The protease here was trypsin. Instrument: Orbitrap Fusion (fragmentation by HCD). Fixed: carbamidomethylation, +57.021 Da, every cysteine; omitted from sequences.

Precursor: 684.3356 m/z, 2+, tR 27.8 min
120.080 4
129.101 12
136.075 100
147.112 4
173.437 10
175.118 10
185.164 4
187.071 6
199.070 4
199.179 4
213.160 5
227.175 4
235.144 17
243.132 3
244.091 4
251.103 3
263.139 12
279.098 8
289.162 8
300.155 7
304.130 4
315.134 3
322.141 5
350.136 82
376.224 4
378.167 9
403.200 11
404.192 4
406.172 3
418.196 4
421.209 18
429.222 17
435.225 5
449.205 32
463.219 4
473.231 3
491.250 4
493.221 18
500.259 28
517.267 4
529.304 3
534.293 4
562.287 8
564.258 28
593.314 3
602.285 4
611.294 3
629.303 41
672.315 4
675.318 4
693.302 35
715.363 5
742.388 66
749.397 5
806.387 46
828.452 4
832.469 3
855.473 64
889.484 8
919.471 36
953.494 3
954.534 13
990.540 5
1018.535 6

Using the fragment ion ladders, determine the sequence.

The precursor ion (m/z 684.3356, charge 2+) has a neutral mass of 1366.657 Da.

y ladder, read from the C-terminal end, beginning with water plus a proton (19.018):
y1 175.118: +156.100 = R
y 289.162: +114.044 = a gap consistent with N, or G + G
y 493.221: +204.059 = possibly G + M(+15.99)
y 564.258: +71.037 = A
y 693.302: +129.044 = E
y 806.387: +113.085 = L/I
y 919.471: +113.084 = L/I
y 1018.535: +99.064 = V
Interval from the last y ion to the full peptide (MH+): 349.13 = possibly W + Y

Start at 1.007 (a proton) and follow the b series from the N-terminus:
b 187.071: +186.064 = possibly W, or A + D, or E + G
b 350.136: +163.065 = Y
b 449.205: +99.069 = V
b 562.287: +113.082 = L/I

So far the sequence reads {186.064}YVLLEA{204.059}{114.044}R, with masses in place of the unread parts. L stands for leucine or isoleucine, which have the same mass.

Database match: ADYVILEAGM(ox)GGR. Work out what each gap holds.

186.064 = AD (calculated 186.064)
204.059 = GM(ox) (calculated 204.057)
114.044 = GG (calculated 114.043)
Its calculated mass is 1366.655 Da, and the precursor gives 1366.657.

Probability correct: 99%
Identified fragments:
136.075: immonium Y
175.118: y1
185.164: int(VI-CO)
187.071: b2
199.179: int(IL-CO)
213.160: int(VI)
227.175: int(IL)
235.144: int(YV-CO)
251.103: int(DY-CO)
263.139: int(YV)
279.098: int(DY)
289.162: y3
322.141: a3
350.136: b3
376.224: int(YVI)
378.167: int(DYV)
421.209: a4
429.222: y5-CH4SO
449.205: b4
491.250: int(DYVI)
493.221: y5
500.259: y6-CH4SO
534.293: a5
562.287: b5
564.258: y6
629.303: y7-CH4SO
693.302: y7
742.388: y8-CH4SO
806.387: y8
855.473: y9-CH4SO
919.471: y9
954.534: y10-CH4SO
1018.535: y10